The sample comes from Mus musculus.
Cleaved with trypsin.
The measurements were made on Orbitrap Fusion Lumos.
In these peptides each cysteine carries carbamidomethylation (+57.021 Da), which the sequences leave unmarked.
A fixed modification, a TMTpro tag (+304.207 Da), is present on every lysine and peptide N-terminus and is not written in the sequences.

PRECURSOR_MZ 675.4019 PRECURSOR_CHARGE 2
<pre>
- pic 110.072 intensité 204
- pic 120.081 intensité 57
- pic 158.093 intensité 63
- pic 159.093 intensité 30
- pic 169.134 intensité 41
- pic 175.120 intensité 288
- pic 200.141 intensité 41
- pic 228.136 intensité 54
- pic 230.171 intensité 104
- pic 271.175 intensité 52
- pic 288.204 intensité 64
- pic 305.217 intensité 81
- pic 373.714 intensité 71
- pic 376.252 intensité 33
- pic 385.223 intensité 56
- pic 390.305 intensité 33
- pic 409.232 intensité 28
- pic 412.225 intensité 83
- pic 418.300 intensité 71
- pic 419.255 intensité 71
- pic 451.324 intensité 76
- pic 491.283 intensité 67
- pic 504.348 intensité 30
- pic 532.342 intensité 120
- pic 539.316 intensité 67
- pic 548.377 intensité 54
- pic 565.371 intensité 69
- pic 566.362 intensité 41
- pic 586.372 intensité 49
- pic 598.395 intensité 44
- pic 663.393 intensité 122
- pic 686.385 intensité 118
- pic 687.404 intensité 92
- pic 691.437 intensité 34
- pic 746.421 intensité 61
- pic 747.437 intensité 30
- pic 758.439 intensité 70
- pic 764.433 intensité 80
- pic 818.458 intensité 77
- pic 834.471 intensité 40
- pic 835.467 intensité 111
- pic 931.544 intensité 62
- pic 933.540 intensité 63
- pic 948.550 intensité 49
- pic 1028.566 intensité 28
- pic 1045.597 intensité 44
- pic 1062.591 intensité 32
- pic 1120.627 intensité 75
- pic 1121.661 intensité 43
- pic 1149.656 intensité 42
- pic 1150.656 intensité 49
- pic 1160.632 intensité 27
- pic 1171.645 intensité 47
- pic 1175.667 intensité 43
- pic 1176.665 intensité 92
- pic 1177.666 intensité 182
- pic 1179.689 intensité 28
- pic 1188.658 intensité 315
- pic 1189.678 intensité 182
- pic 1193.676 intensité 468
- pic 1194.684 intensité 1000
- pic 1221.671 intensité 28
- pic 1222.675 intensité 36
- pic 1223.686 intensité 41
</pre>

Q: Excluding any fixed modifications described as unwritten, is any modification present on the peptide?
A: Nope.

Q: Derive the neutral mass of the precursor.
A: It is 1348.789 Da, since (m/z − 1.00728) × 2 gives that value.

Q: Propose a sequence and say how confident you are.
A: NLMTALNIR 99%

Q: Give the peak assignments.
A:
y1+	175.120
b3+	663.393
b2+	532.342
b5+	835.467
y6+	687.404
intact tag	305.217
b4+	764.433
y7+	818.458
b1+	419.255
y2+	288.204
y1-NH3+	158.093
y8+	931.544
b4-H2O+	746.421
y3-NH3+	385.223
y2-NH3+	271.175
y5+	586.372
b6+	948.550
b8+	1175.667
b7+	1062.591
a2+	504.348

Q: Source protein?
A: Beta-galactosidase (Glb1, P23780), residues 460 to 468; number of other genes with the same peptide: 2.

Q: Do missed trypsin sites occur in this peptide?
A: Missed cleavages: none.

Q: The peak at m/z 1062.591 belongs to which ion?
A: Peak at m/z 1062.591, assigned b7+: the first 7 residues (NLMTALN), charge 1+.

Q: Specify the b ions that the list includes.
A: b1, b2, b3, b4, b5, b6, b7 and b8.